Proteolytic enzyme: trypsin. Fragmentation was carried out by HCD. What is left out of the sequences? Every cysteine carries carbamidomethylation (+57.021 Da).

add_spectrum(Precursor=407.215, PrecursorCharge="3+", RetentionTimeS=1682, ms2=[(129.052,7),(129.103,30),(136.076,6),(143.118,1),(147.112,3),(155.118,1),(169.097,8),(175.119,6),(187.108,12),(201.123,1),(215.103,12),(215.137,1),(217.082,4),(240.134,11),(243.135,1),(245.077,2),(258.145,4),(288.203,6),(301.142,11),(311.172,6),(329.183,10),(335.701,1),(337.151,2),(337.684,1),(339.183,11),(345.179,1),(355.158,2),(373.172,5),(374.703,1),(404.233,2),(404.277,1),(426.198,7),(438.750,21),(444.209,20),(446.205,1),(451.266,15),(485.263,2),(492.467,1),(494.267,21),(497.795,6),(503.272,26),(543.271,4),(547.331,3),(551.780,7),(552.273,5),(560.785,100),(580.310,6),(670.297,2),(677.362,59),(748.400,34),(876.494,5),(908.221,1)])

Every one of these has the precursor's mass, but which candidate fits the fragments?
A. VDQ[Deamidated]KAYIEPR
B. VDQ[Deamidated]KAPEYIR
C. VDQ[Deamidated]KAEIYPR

B (VDQ[Deamidated]KAPEYIR).

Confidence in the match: firm
Ions assigned:
136.076: immonium Y
169.097: int(AP)
175.119: y1
187.108: a2
215.103: b2
217.082: int(DQ[Deamidated]-CO)
245.077: int(DQ[Deamidated])
258.145: int(Q[Deamidated]K)
288.203: y2
329.183: int(Q[Deamidated]KA)
339.183: y5(2+)
373.172: int(DQ[Deamidated]K)
374.703: y6(2+)
438.750: y7(2+)
444.209: int(DQ[Deamidated]KA)
451.266: y3
494.267: y8-H2O(2+)
503.272: y8(2+)
551.780: y9-H2O(2+)
552.273: y9-NH3(2+)
560.785: y9(2+)
580.310: y4
677.362: y5
748.400: y6
876.494: y7